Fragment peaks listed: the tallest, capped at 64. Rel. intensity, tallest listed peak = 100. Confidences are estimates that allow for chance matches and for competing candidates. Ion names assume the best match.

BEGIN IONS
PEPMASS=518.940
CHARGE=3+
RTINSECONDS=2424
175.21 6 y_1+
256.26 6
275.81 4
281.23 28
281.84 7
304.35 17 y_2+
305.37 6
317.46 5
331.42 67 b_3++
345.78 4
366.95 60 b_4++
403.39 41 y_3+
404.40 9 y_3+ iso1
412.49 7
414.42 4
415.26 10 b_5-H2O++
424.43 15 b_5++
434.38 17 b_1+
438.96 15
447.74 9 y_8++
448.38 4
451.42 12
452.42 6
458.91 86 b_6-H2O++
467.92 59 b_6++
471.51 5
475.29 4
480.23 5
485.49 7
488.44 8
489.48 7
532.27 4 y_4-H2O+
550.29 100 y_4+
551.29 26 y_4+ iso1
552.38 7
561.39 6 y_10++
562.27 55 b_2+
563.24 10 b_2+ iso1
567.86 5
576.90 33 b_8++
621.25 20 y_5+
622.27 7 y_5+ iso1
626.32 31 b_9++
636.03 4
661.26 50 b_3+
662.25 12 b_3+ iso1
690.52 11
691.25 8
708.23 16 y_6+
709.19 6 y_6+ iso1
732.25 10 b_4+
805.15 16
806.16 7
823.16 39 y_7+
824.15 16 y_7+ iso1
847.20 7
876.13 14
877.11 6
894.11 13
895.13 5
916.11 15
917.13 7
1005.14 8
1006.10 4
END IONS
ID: (itraq8)-EQVAN(deam)SAFVER
Estimated probability: 0.99
Monoisotopic mass: 1553.7992 Da
Intensity explained: 75%
Cleavages seen: 10 of 10

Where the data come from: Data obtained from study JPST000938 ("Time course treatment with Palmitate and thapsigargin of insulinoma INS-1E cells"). The sample is from Rattus rattus. Rat INS-1E insulinoma cells were treated with palmitate or thapsigargin over a time course (0, 4, 16, 24 h) in biological duplicate, each set labelled with iTRAQ 8-plex. The study maps the beta-cell proteome response to lipotoxicity and ER stress. Experimental condition: material: INS-1E insulinoma cells; strain: INS-1E. Cleaved with trypsin. Instrument: LTQ Orbitrap Velos (fragmentation by CID). MS2 resolution: low (0.5 m/z tolerance).